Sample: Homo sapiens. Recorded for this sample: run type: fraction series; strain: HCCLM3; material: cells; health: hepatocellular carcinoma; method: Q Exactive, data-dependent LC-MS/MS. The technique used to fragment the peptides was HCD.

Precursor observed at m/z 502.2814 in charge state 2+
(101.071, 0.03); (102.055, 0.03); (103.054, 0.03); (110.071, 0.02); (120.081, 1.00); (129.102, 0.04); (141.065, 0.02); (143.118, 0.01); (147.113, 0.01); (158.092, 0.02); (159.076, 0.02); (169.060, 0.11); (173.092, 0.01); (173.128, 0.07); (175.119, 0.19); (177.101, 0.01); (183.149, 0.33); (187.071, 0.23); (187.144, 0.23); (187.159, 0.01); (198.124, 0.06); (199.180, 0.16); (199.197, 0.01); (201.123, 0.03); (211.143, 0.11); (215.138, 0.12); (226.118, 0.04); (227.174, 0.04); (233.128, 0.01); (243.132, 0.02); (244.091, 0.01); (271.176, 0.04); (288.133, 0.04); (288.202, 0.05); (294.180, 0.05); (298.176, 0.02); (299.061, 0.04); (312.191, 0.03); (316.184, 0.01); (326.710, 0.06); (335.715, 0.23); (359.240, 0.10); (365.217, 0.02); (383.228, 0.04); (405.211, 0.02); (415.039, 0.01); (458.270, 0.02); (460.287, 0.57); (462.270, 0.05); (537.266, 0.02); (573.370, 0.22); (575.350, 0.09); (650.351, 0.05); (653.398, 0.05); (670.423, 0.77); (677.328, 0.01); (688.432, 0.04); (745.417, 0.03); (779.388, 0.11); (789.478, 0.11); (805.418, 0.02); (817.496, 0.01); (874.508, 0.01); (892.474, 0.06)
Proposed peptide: EGFPITAIR - moderate, 70%; else EGFPITALR - very weak, 25%
Neutral mass: 1002.548 Da
Marked peaks, assuming the first: 102.06: a1 | 120.08: imm(F) | 158.09: y1-17 | 159.08: a2 | 169.06: b2-18 | 173.09: int TA | 175.12: y1 | 183.15: int PI-28 | 187.07: b2 | 187.14: int IT-28 | 211.14: int PI | 215.14: int IT | 271.18: y2-17 | 288.20: y2 | 294.18: int PIT-18 | 312.19: int PIT | 326.71: y6-18^2+ | 335.72: y6^2+ | 359.24: y3 | 383.23: int PITA | 460.29: y4 | 573.37: y5 | 653.40: y6-17 | 670.42: y6 | 817.50: y7 | 874.51: y8